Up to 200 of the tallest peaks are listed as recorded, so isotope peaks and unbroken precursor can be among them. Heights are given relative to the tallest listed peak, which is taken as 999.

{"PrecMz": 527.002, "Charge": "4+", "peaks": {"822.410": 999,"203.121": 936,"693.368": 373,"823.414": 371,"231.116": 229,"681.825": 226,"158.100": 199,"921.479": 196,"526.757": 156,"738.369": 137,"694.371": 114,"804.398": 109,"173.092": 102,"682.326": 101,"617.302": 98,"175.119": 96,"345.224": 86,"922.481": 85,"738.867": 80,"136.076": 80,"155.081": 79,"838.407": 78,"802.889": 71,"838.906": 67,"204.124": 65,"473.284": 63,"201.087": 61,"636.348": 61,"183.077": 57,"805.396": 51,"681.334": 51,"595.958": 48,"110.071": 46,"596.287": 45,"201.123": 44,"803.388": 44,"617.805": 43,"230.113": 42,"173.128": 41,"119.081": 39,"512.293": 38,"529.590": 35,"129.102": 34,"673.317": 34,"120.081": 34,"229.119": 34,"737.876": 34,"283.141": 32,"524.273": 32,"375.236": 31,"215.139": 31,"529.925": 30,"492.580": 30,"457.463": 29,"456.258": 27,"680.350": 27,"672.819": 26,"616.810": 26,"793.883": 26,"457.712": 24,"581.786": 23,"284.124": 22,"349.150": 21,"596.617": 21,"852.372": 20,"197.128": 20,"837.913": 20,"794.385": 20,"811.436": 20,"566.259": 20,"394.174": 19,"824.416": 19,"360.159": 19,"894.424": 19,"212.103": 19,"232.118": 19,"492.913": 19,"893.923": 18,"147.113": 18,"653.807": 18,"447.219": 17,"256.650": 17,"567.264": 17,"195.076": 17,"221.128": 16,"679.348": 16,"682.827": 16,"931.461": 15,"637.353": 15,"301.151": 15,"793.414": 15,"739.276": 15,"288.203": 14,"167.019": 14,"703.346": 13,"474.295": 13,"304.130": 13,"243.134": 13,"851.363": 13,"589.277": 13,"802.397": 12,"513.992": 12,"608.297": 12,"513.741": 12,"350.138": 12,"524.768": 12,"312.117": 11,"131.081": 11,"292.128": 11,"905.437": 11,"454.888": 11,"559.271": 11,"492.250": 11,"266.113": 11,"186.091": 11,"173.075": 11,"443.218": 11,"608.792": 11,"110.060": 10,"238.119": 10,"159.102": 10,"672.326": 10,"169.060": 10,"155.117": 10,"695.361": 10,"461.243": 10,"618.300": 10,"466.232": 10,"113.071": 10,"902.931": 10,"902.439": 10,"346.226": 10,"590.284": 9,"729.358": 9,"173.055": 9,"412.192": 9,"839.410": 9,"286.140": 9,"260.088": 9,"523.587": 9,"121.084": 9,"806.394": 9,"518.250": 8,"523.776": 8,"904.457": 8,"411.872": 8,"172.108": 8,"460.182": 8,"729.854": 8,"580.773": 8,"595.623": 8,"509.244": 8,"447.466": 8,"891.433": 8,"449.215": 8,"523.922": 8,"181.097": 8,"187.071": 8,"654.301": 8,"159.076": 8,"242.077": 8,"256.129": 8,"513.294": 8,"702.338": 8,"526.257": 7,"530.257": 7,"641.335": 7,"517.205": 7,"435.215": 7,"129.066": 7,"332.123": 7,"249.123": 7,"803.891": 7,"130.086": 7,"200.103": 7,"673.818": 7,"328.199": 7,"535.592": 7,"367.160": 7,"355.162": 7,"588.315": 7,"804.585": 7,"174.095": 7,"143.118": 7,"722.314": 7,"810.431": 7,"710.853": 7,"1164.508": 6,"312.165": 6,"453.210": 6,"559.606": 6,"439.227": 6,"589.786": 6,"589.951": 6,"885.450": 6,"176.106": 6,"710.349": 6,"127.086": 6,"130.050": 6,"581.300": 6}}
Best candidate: EATQAEIEADRSYQ(deam)HSLR, 0.95
Modified residues: deamidation on Q14 | Elemental formula: C87H137N27O34 | Protein match: Laminin subunit gamma-2 (LAMC2, Q13753) | Residues: 833-850 | Organism: Homo sapiens | Observed mass: 2103.979 Da | Residues whose order the peaks leave open: E1-A2
Peak assignments: imm. H (110.071), imm. Y (136.076), a2 (173.092), a2 isotope (174.095), y1 (175.119), b2-H2O (183.077), b2 (201.087), y4^2+ (256.650), internal ATQ-H2O (283.141), b3-H2O (284.124), y2 (288.203), internal ATQ (301.151), y5-H2O^2+ (312.165), y3 (375.236), y10^3+ (411.872), y11^3+ (454.888), y12^3+ (492.580), y12^3+ isotope (492.913), y4 (512.293), y4 isotope (513.294), internal SYQ(deam)H (517.205), y8^2+ (524.273), y13^3+ (535.592), y14^3+ (559.271), y14^3+ isotope (559.606), y9^2+ (581.786), y10-H2O^2+ (608.297), y10^2+ (617.302), y10^2+ isotope (617.805), y5 (641.335), y11-H2O^2+ (672.819), y11-NH3^2+ (673.317), y11-NH3^2+ isotope (673.818), y11^2+ (681.825), y11^2+ isotope (682.326), y11^2+ 2nd isotope (682.827), p^3+ (702.338), y12-H2O^2+ (729.358), y12-H2O^2+ isotope (729.854), y12^2+ (738.369), y12^2+ isotope (738.867), y13-H2O^2+ (793.883), y13-H2O^2+ isotope (794.385), y13^2+ (802.889), y13^2+ isotope (803.388), y13^2+ 2nd isotope (803.891), y6 (804.398), y6 isotope (805.396), y6 2nd isotope (806.394), y14^2+ (838.407), y14^2+ isotope (838.906), y14^2+ 2nd isotope (839.410), y7 (891.433), y15-NH3^2+ (893.923), y15-NH3^2+ isotope (894.424), y15^2+ (902.439)

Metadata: This sample is of Homo sapiens origin. Sample details: material: integrin adhesion complexes from keratinocytes; time: 72 h culture; extract: DTBP-crosslinked integrin adhesion complex isolation, in-gel trypsin digestion. The peptides come from proteins digested with trypsin. The measurements were made on Q Exactive HF.